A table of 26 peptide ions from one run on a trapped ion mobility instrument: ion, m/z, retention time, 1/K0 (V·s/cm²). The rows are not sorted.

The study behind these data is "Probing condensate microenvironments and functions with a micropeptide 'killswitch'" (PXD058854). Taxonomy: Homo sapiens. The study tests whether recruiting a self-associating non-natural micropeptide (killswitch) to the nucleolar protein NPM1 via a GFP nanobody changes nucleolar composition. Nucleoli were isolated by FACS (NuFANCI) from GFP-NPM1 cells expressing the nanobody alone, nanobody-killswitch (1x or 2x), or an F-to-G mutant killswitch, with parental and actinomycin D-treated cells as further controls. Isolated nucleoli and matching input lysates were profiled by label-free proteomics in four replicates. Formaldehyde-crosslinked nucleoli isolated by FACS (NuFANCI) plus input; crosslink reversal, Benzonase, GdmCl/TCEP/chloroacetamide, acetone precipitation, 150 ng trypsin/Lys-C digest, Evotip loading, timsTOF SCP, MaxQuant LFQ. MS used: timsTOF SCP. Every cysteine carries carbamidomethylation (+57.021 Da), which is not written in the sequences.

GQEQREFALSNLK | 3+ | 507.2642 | 28.4 min | 0.774
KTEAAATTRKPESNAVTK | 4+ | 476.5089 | 10.9 min | 0.773
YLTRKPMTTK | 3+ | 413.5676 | 11.7 min | 0.734
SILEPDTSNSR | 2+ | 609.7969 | 20.7 min | 0.906
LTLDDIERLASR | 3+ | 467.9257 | 45.6 min | 0.760
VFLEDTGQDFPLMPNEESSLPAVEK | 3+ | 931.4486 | 52.5 min | 0.998
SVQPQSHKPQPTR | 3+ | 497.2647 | 10.8 min | 0.824
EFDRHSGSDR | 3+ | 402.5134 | 10.4 min | 0.751
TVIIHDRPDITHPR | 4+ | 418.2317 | 19.3 min | 0.727
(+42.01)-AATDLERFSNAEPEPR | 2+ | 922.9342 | 36.0 min | 1.122
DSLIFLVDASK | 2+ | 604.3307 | 47.6 min | 0.899
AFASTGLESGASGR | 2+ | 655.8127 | 21.3 min | 0.936
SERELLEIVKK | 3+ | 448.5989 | 27.4 min | 0.731
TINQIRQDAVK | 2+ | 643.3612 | 16.5 min | 0.964
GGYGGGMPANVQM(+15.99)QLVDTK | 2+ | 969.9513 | 38.3 min | 1.147
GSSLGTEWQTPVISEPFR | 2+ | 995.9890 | 47.0 min | 1.148
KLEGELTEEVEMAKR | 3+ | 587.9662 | 28.0 min | 0.867
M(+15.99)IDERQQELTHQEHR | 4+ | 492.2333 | 13.5 min | 0.737
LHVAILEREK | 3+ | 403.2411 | 24.1 min | 0.733
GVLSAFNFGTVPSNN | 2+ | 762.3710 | 50.9 min | 1.018
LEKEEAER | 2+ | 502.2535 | 16.2 min | 0.838
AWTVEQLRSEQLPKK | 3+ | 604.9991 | 29.7 min | 0.841
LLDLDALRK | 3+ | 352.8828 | 35.2 min | 0.686
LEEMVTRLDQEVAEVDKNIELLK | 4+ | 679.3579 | 56.6 min | 0.881
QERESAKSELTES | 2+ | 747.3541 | 11.9 min | 0.970
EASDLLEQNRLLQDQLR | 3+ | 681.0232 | 39.7 min | 0.865